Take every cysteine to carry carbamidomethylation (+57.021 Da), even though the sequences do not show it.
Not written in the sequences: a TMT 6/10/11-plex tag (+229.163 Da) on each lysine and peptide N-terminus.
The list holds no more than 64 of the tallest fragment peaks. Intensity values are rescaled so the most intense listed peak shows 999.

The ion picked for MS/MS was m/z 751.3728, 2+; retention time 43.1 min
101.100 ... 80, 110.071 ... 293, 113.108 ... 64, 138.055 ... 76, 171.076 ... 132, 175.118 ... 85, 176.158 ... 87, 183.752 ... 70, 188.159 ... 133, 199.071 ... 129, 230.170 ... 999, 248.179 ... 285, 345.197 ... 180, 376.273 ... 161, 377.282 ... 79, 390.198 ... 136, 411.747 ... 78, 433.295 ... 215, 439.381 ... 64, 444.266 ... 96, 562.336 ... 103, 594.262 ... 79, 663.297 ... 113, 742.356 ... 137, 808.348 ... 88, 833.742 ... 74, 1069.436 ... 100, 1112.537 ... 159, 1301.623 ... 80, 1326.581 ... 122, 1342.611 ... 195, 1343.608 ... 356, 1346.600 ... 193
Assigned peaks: 230.170 = intact tag, 433.295 = y2, 376.273 = y1, 1112.537 = y8, 742.356 = prec-18^2+, 390.198 = b1, 663.297 = b4, 562.336 = y3, 1069.436 = b7
Peptide call: CSGENYEGK (confidence 0.99)
Modified residues: only the fixed ones
Formula: C57[13C]8H102N14[15N]2O22S
Share of listed intensity explained: 41%
Backbone bonds with an ion: 5 of 8
Taxon: Bos taurus
Measured neutral mass: 1500.731 Da
Termini: one end was not made by the enzyme

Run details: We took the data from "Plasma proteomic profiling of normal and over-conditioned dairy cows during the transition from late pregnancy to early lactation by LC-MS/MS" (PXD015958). Sample species: Bos taurus. For digestion, trypsin was used. Tandem mass spectra were obtained on Q Exactive Plus.